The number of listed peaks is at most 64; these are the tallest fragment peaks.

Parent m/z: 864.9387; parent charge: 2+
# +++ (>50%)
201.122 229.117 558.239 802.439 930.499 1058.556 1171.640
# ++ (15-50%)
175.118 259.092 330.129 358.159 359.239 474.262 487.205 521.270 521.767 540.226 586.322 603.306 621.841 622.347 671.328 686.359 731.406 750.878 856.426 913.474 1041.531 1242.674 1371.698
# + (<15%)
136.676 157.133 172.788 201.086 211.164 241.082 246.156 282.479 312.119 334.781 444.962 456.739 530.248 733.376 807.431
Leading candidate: DLEEALQQAKEDLAR (prob. 99%)
Modified residues: none
Molecular formula: C72H121N21O28
Share of listed intensity explained: 88%
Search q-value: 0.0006
Protein match: Keratin, type II cytoskeletal 2 epidermal (KRT2, P35908)
Location: 444-458
Explained peaks: 175.12 y1 | 201.09 internal EA | 201.12 a2 | 229.12 b2 | 241.08 internal EE-H2O | 246.16 y2 | 259.09 internal EE | 312.12 internal EEA-H2O | 330.13 internal EEA | 358.16 b3 | 359.24 y3 | 474.26 y4 | 487.21 b4 | 521.27 y9-NH3++ | 521.77 y9-NH3++ isotope | 530.25 a5 | 540.23 b5-H2O | 558.24 b5 | 586.32 y10++ | 603.31 y5 | 621.84 y11++ | 671.33 b6 | 686.36 y12++ | 731.41 y6 | 750.88 y13++ | 802.44 y7 | 807.43 y14++ | 856.43 parent-NH3++ | 913.47 y8-NH3 | 930.50 y8 | 1041.53 y9-NH3 | 1058.56 y9 | 1171.64 y10 | 1242.67 y11

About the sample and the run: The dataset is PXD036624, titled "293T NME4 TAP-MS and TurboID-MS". Sample source (organism): Homo sapiens. Conditions of this sample: strain: HEK293T; material: cells; treatment: bait: NME4. The protein sample was treated with trypsin for digestion. Acquisition: HCD on Q Exactive HF.